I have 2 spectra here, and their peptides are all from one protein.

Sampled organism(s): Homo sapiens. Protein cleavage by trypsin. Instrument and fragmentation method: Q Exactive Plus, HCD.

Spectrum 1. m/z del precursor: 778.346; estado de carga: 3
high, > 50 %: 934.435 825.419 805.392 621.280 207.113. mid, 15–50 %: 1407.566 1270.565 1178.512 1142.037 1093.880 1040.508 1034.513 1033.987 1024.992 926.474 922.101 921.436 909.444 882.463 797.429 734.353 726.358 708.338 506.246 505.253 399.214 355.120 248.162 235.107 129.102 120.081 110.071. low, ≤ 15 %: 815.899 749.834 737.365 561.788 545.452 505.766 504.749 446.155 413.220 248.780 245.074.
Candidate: GNARPETVTNDDEEALDEETK - high, 90%
Annotated peaks: 129.102 [y1-H2O]; 248.162 [y2]; 399.214 [b4]; 413.220 [b8^2+]; 446.155 [int TNDD]; 506.246 [y4]; 621.280 [y5]; 708.338 [b7-H2O]; 726.358 [b7]; 734.353 [y6]; 797.429 [a8]; 805.392 [y7]; 825.419 [b8]; 909.444 [b9-NH3]; 926.474 [b9]; 934.435 [y8]; 1040.508 [b10]; 1178.512 [y10]; 1270.565 [b12]; 1407.566 [y12]

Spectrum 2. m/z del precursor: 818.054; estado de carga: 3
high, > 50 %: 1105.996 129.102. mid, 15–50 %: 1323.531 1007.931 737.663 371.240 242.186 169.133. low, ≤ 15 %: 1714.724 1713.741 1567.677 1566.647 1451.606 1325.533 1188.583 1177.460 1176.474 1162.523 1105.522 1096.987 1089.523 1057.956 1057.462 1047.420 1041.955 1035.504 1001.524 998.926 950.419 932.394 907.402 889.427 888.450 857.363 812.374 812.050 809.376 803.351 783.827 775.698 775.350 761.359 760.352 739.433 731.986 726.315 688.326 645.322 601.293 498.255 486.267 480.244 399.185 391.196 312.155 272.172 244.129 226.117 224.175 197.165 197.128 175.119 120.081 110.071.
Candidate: KLPVDSVFN[Deamidated]KFEDEDSDDVPR - very high, 99%
Annotated peaks: 120.081 [Imm-F]; 169.133 [int PV-CO]; 175.119 [y1]; 197.128 [int PV]; 224.175 [b2-H2O]; 242.186 [b2]; 244.129 [int N[Deamidated]K]; 272.172 [y2]; 312.155 [int PVD]; 371.240 [y3]; 391.196 [int FN[Deamidated]K]; 399.185 [int PVDS]; 486.267 [y4]; 498.255 [int PVDSV]; 601.293 [y5]; 645.322 [int PVDSVF]; 688.326 [y6]; 726.315 [y12^2+]; 737.663 [y19^3+]; 739.433 [b7]; 783.827 [y13^2+]; 803.351 [y7]; 812.050 [precursor-H2O^3+]; 812.374 [precursor-NH3^3+]; 857.363 [y14^2+]; 932.394 [y8]; 950.419 [y16^2+]; 998.926 [y17-H2O^2+]; 1001.524 [b9]; 1007.931 [y17^2+]; 1047.420 [y9]; 1057.462 [y18^2+]; 1057.956 [y18^2+ isotope]; 1096.987 [y19-H2O^2+]; 1105.996 [y19^2+]; 1162.523 [y20^2+]; 1176.474 [y10]; 1323.531 [y11]; 1566.647 [y13]; 1713.741 [y14]

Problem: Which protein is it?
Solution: RNA-binding protein 25 (RBM25, P49756).

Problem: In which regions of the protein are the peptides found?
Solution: GNARPETVTNDDEEALDEETK (181-201), KLPVDSVFNKFEDEDSDDVPR (688-708).

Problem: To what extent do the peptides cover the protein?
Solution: Residue count: 42 covered of 843 total (5%).